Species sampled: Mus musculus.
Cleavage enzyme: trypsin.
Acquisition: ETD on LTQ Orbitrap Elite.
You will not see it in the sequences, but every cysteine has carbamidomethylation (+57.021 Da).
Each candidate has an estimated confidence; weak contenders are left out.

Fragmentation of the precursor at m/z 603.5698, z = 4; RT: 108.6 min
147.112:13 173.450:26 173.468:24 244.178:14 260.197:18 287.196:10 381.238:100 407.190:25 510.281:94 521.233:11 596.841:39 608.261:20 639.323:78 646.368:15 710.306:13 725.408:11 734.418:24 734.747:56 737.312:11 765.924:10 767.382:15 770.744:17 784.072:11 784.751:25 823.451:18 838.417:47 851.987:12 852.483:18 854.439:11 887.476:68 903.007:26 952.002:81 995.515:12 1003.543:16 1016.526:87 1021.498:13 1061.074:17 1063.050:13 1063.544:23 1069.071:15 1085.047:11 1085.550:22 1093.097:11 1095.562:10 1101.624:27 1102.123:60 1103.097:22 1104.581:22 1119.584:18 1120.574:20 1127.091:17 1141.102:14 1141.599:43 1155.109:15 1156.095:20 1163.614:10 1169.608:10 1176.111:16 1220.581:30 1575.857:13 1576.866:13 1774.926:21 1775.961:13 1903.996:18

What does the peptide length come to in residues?
Peptide length = 22 residues.

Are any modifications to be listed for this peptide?
Nope.

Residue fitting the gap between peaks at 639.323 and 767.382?
Delta = 128.059; match: glutamine (Q) (residue mass 128.059).

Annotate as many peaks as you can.
ion	m/z
y1 +K	147.11
y2 +I	260.20
y7	854.44
z2 +IK	244.18
z3 +H	381.24
z4 +E	510.28
z5 +E	639.32
z6 +Q	767.38
z7 +A	838.42
z11^2	646.37
z13^2 +SA	725.41
z16^2 +ELL	903.01
z18^2 +NS	1003.54
c4	407.19
c5 +N	521.23
c6 +S	608.26
c7 +E	737.31
c16^2	823.45
c17^2 +Q	887.48
c18^2 +E	952.00
c19^2 +E	1016.53
c20^2 +H	1085.05
c21^2 +I	1141.60
c20^2 iso1	1085.55

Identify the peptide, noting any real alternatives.
STSNNSELLSALALRAQEEHIK (prob. 99%)

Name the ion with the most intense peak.
Ion: z3. m/z: 381.238. Corresponds to the last 3 residues (HIK), charge 1+.

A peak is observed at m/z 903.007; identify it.
m/z: 903.007 | Ion: z16^2 | Description: the last 16 residues (ELLSALALRAQEEHIK), charge 2+